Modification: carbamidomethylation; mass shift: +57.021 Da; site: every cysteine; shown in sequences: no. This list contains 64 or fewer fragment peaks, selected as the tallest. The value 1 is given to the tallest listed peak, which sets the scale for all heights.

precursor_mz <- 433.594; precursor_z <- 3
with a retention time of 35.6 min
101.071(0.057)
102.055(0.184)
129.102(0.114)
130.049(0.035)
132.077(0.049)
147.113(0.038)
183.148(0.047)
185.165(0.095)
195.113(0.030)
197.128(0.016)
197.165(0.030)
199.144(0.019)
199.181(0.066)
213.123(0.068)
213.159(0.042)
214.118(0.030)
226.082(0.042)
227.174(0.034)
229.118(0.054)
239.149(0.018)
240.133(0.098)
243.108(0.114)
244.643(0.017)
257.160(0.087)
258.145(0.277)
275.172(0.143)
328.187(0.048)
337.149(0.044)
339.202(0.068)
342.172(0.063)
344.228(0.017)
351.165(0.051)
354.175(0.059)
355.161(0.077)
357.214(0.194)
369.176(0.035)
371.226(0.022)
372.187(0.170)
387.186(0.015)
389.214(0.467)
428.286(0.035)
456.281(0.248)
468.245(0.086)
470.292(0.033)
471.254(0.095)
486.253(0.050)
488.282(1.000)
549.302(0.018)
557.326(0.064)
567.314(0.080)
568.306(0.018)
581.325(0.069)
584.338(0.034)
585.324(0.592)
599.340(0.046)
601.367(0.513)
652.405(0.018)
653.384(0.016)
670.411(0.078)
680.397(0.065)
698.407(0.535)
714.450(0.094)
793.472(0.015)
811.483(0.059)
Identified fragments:
488.28,y4
585.32,b5
698.41,b6
601.37,y5
389.21,y3
258.15,b2
456.28,b4
357.21,b3
102.06,immonium E
372.19,y3-17
275.17,y2
243.11,NQ internal
129.10,y1-18
240.13,b2-18
471.25,y4-17
185.17,LV-28 internal
714.45,y6
257.16,y2-18
567.31,b5-18
670.41,a6
339.20,b3-18
199.18,LL-28 internal
680.40,b6-18
557.33,a5
101.07,immonium Q
229.12,EV internal
328.19,EVV internal
213.16,LV internal
147.11,y1
428.29,a4
584.34,y5-17
227.17,LL internal
195.11,y3^2+
214.12,VN internal
199.14,VV internal
244.64,y4^2+
ID: KEVVELLVNQK
Match confidence: almost certain, 99%
PTMs: none
Molecular formula: C58H103N15O18
Theoretical neutral mass: 1297.7606 Da
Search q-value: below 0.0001
Source protein: Uncharacterized protein (SMACR_00483, A0A8S8ZWY2)
Location: 51-61
Taxon: Sordaria macrospora
Observed mass: 1297.760 Da

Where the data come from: Origin (species): Sordaria macrospora. Experimental condition: strain: R19027 (wild type); genotype: wild type; genome: PRJNA391581; material: mycelium; time: 7 days; medium: BMM liquid medium; method: trypsin digestion, pH 8. Cleavage enzyme: trypsin.